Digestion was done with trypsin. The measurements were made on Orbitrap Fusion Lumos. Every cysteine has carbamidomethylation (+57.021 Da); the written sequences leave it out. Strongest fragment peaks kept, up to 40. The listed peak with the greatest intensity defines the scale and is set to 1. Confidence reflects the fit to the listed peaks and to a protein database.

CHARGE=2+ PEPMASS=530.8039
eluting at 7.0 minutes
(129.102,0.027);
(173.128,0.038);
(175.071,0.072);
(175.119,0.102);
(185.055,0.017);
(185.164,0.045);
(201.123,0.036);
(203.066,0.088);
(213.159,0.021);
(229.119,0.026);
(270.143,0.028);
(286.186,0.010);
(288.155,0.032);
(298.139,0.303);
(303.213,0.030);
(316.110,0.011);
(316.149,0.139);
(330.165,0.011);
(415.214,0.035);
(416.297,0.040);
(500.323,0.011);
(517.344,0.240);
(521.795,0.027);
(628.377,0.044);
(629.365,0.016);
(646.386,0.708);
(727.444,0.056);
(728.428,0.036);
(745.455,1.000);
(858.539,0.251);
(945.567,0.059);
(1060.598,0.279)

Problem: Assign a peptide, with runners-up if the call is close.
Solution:
#1 DSIVETLKR	high, 99%

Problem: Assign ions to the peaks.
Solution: 745.455 y6 | 646.386 y5 | 298.139 b3-H2O | 1060.598 precursor | 858.539 y7 | 517.344 y4 | 316.149 b3 | 175.119 y1 | 203.066 b2 | 175.071 a2 | 945.567 y8 | 727.444 y6-H2O | 185.164 internal-IV-CO | 628.377 y5-H2O | 416.297 y3 | 173.128 internal-SI-CO | 728.428 y6-NH3 | 201.123 internal-SI | 415.214 b4 | 288.155 a3 | 303.213 y2 | 521.795 precursor-H2O²⁺ | 229.119 internal-VE | 213.159 internal-IV | 185.055 b2-H2O | 629.365 y5-NH3 | 500.323 y4-NH3 | 330.165 internal-VET | 286.186 y2-NH3

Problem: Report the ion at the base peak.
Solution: Peak m/z 745.455 -> y6: the last 6 residues (VETLKR), charge 1+.

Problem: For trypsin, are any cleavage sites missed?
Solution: The missed-cleavage count is 1, with no cut after K8.

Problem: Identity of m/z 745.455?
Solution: The signal at m/z 745.455 is annotated y6: the last 6 residues (VETLKR), charge 1+.